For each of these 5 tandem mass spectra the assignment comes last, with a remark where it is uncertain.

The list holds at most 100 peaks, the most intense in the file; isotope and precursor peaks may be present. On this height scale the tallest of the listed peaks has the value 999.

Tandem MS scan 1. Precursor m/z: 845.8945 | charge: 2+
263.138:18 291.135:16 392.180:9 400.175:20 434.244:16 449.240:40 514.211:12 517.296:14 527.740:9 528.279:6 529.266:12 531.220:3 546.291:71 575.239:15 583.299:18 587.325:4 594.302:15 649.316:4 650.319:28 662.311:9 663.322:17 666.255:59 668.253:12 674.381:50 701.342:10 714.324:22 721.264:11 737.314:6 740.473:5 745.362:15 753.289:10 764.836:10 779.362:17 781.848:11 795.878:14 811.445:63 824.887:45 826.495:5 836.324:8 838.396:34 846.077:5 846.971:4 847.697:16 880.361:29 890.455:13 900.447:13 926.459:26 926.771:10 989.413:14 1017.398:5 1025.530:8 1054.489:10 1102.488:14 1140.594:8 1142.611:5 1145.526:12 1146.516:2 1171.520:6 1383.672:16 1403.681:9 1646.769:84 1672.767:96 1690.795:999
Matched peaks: y4 449.240; y5 +P 546.291; y6 +K 674.381; y7 +H 811.445; y8 +D 926.459; y9 +V 1025.530; y11^2+ +C[Carbamidomethyl]N 650.319; b2 +[Delta:H(2)C(2)]-TY 291.135; b3 +T 392.180; b5 +C[Carbamidomethyl]N 666.255; b7 +VD 880.361; b8 +H 1017.398; b9 +K 1145.526; y5-18 528.279; y5-17 529.266; a2 263.138; a8 989.413; precursor 1690.795
Sequence: [Delta:H(2)C(2)]-TYTC[Carbamidomethyl]NVDHKPSNTK - high
Calculated mass: 1689.7781 Da; Bond coverage: 8 of 13; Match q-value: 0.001; Precursor neutral mass: 1689.774 Da; Stretches of unproven order: T1-Y2, C4-N5, S11-K14

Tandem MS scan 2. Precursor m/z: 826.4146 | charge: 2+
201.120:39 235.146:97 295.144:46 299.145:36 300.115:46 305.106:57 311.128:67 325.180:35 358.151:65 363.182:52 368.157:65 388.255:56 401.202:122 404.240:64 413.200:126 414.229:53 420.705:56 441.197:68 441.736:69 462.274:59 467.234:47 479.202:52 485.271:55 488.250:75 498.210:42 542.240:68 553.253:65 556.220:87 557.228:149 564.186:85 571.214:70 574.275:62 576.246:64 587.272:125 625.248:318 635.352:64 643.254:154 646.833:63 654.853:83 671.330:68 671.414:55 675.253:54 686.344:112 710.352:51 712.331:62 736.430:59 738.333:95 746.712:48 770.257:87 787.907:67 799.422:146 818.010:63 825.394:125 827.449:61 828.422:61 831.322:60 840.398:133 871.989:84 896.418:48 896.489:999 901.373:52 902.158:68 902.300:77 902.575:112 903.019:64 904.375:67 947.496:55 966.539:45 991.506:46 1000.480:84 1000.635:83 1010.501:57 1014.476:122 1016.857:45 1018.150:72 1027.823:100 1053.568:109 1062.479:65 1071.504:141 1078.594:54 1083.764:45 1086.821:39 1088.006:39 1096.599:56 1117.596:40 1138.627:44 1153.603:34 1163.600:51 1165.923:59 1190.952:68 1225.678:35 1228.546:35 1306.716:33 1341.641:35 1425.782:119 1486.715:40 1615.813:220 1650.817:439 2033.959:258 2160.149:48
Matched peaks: y5 587.272; y6 +V 686.344; y7 +L 799.422; y8 +P 896.489; y10 +SL 1096.599; b4 441.197; b5 +D 556.220; b6 +S 643.254; y10-18 1078.594; y12-18 1306.716; b6-18 625.248; b7-18 738.333; a3 300.115; a4 413.200
Sequence: ETN[Ammonia-loss]LDSLPLVDTHSK - moderate
Precursor neutral mass: 1650.815 Da

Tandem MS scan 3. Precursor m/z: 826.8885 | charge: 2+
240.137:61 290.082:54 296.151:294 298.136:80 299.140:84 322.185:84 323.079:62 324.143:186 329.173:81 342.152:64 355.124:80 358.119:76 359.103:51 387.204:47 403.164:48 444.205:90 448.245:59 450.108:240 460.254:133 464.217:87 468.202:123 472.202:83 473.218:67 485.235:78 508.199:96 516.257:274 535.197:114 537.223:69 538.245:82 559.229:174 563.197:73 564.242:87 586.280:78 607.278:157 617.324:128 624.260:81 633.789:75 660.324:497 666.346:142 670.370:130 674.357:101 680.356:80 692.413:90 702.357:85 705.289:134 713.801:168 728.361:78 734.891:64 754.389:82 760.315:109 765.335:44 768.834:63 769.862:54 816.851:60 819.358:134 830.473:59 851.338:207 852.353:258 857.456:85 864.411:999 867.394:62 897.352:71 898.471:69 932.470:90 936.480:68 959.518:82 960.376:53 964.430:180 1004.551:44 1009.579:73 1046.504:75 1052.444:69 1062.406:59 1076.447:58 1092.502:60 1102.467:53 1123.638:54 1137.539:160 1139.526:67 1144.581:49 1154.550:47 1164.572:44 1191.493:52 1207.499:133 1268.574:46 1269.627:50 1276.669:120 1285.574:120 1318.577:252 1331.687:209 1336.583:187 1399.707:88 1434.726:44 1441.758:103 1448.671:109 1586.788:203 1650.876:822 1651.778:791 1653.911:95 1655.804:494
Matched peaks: y2 +FR 322.185; y6 660.324; y8 +GF 864.411; y10 +C[Carbamidomethyl]L 1137.539; y11^2+ +Q[Deamidated] 633.789; y12^2+ +C[Carbamidomethyl] 713.801; b3 +LLC[Carbamidomethyl] 387.204; b4 +Q[Deamidated] 516.257; y5-17 586.280; y12-17^2+ 705.289
Sequence: LLC[Carbamidomethyl]Q[Deamidated]C[Carbamidomethyl]LGFGSGHFR - moderate
Precursor neutral mass: 1651.762 Da

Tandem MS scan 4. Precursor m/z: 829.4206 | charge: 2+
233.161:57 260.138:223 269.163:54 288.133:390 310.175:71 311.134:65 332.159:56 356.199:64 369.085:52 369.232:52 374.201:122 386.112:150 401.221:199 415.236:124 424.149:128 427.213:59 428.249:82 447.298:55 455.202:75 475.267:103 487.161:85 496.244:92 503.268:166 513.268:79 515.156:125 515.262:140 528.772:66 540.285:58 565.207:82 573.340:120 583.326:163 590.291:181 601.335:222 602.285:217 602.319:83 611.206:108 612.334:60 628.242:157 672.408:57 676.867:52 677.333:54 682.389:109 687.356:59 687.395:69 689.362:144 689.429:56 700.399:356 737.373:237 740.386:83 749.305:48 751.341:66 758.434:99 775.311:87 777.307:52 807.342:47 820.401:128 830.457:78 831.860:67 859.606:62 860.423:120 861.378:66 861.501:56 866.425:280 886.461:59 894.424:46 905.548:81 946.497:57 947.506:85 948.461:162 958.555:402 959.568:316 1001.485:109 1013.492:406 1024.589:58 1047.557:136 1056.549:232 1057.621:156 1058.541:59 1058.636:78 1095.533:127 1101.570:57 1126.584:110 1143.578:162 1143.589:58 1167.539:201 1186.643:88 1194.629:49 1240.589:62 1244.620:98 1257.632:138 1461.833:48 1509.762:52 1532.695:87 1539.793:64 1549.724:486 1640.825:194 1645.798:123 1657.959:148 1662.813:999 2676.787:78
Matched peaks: y4 475.267; y5 +D 590.291; y8 +AQA 860.423; y10 +PV 1056.549; y10^2+ 528.772; y11 +S 1143.578; y12 +N 1257.632; b2 +[Delta:H(2)C(2)]-NF 288.133; b3 +I 401.221; b4 +N 515.262; b5 +S 602.285; y12-17 1240.589; y13-17^2+ 677.333; a2 260.138; precursor-18^2+ 820.401
Sequence: [Delta:H(2)C(2)]-NFINSPVAQADWAAK - high
Calculated mass: 1656.8260 Da; Bond coverage: 7 of 14; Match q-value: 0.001; Precursor neutral mass: 1656.827 Da; Stretches of unproven order: N1-F2, P6-V7, A8-A10, W12-K15

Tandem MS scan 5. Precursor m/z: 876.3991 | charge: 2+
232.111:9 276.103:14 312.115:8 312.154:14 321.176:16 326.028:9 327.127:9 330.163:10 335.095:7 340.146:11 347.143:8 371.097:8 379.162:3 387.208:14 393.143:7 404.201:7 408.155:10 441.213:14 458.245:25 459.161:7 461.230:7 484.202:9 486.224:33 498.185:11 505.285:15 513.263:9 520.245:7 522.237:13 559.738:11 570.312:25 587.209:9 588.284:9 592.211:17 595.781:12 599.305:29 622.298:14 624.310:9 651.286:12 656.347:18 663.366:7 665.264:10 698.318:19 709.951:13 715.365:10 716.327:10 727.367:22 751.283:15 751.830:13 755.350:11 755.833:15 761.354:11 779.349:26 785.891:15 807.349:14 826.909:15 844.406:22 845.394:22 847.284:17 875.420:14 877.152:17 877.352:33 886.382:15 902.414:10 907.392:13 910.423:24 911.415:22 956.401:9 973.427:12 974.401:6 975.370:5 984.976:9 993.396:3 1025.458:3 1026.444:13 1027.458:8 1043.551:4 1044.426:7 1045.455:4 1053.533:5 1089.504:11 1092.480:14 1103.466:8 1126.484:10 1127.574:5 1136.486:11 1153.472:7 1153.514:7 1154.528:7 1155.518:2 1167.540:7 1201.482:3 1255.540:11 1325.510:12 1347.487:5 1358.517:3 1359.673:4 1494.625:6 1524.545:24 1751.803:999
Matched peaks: y4 522.237; y5 +E 651.286; y7 +MK 910.423; y8 +N[Deamidated] 1025.458; y9 +Q 1153.514; y11^2+ +EI 698.318; y12^2+ +D 755.833; b4 486.224; b5 +I 599.305; b6 +Q 727.367; b8 +N[Deamidated]M 973.427; y6-18 761.354; y9-64 1089.504; y9-17 1136.486; b3-17 340.146; b8-17 956.401; precursor-64^2+ 844.406; precursor 1751.803
Sequence: LQDEIQN[Deamidated]MKEEM[Oxidation]AR - high
Formula: C70H118N20O28S2; Calculated mass: 1750.7866 Da; Bond coverage: 9 of 13; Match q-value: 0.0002; Precursor neutral mass: 1750.784 Da; Stretches of unproven order: L1-Q2, E11-R14

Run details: In terms of species, the sample is from Homo sapiens. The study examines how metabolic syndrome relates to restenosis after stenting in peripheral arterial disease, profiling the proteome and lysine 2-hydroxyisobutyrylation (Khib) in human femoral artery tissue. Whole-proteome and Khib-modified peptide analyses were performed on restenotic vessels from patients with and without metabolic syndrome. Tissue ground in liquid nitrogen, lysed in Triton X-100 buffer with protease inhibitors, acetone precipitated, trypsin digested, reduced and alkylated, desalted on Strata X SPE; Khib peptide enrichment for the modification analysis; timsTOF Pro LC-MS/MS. Protein cleavage by trypsin. Acquisition was done on timsTOF Pro. Note that fragments of known charge are reported as if singly charged.